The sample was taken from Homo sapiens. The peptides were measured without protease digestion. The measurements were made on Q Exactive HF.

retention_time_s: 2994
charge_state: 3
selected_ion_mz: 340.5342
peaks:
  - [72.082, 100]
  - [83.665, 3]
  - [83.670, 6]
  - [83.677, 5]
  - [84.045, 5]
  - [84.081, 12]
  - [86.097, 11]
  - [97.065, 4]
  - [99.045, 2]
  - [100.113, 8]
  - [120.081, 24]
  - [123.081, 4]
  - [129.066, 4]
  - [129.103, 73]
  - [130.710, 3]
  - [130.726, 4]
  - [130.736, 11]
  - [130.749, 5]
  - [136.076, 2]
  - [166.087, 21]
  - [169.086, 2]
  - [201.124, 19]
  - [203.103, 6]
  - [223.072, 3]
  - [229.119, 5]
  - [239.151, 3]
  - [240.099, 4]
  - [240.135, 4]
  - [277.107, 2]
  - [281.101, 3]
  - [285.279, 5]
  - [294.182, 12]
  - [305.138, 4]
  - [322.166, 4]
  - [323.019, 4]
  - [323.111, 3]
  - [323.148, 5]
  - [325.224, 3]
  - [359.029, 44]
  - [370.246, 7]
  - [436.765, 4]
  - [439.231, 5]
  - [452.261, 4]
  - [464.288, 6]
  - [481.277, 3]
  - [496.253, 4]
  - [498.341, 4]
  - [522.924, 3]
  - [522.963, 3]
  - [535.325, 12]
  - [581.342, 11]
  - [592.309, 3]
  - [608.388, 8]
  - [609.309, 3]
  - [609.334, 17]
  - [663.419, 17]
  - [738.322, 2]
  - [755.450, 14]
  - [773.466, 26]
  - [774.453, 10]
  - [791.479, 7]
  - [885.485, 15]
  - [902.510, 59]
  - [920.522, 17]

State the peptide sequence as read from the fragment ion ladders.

The precursor has m/z 340.5342 and charge 3+, which gives a neutral mass of 1018.581 Da.

Beginning at water plus a proton (19.018), read the y ions from the C-terminus:
y1 166.087: +147.069 = F
y2 294.182: +128.095 = K
y4 464.288: +170.106 = maybe A + V, or G + L/I; order not shown
y5 535.325: +71.037 = A
y6 663.419: +128.094 = K
y7 791.479: +128.060 = Q
y8 920.522: +129.043 = E
The gap from the last y ion to the whole peptide (MH+) is 99.07, which corresponds to V

Together the steps give VEQKA<170.106>KF, with each open stretch written as its mass.

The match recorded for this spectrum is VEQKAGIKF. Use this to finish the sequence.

170.106: GI, 170.106 by calculation
The whole peptide comes to 1018.581 Da, against 1018.581 measured.

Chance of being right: 99%
Ion assignments:
y1: 166.087
y2: 294.182
y4: 464.288
y5: 535.325
y6: 663.419
y7: 791.479
y8: 920.522
b2: 229.119
y7-17: 774.453
y8-18: 902.510
a2: 201.124
int AG: 129.066
int KAGI: 370.246
imm V: 72.082
imm E-18: 84.045
imm K-17: 84.081
imm L/I: 86.097
imm F: 120.081